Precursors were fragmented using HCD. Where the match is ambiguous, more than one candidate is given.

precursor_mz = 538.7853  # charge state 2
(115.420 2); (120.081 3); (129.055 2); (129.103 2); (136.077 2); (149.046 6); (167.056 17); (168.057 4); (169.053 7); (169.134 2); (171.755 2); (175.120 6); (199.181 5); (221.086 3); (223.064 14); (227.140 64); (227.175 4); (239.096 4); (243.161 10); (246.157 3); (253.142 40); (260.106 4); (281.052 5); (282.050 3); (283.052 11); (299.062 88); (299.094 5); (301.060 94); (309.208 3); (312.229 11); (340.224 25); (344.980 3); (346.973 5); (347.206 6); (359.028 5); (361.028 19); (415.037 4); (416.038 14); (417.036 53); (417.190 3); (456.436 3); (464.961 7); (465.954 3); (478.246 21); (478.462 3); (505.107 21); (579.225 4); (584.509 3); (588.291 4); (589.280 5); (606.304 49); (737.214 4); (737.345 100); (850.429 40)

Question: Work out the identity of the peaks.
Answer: 175.120 (y1 +R) | 246.157 (y2 +A) | 347.206 (y3 +T) | 478.246 (y4 +M) | 606.304 (y5 +Q) | 737.345 (y6 +M) | 850.429 (y7 +L) | 227.140 (b2 +[+42.0106]-AL) | 340.224 (b3 +L) | 588.291 (y5-18) | 589.280 (y5-17) | 312.229 (a3) | 199.181 (internal LL-28) | 227.175 (internal LL) | 260.106 (internal MQ)

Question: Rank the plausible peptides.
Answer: [+42.0106]-ALLMQMTAR [99%]